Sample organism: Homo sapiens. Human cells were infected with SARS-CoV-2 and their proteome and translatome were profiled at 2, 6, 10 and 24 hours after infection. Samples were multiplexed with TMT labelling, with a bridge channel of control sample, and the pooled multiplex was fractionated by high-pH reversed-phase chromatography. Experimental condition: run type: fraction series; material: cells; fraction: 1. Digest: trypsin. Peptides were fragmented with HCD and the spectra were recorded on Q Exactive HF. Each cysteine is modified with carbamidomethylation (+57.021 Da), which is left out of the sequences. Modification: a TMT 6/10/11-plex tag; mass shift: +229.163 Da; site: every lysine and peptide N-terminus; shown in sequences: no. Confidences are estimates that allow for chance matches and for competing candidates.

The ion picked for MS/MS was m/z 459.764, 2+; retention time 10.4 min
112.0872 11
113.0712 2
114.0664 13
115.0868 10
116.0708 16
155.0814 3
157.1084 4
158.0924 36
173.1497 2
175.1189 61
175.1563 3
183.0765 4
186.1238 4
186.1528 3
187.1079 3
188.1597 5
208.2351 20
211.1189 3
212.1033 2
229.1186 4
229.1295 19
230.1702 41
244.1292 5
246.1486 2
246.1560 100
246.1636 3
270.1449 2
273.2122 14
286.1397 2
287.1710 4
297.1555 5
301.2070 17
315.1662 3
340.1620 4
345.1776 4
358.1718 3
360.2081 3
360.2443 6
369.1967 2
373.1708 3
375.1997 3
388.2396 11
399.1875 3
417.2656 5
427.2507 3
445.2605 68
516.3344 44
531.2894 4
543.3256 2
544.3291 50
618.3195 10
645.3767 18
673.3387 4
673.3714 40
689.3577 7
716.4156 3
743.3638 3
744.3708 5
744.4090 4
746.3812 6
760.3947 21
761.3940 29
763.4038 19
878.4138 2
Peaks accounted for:
175.1189: y1
246.1560: y2
375.1997: y3
531.2894: y5
618.3195: y6
301.2070: b1
388.2396: b2
445.2605: b3
544.3291: b4
673.3714: b5
744.4090: b6
157.1084: y1-H2O
158.0924: y1-NH3
229.1295: y2-NH3
358.1718: y3-NH3
427.2507: b3-H2O
273.2122: a1
360.2443: a2
417.2656: a3
516.3344: a4
645.3767: a5
716.4156: a6
229.1186: int(VE)
244.1292: int(SGV)
286.1397: int(GVE)
373.1708: int(SGVE)
112.0872: immonium R-NH3
230.1702: whole tag
Suggested sequence: ASGVEAR (confidence 0.99)
Chemical formula: C35[13C]4H68N11[15N]O13; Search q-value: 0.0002; Protein: Endoplasmic reticulum resident protein 29 (ERP29, P30040); Species: Homo sapiens; Precursor neutral mass: 917.513 Da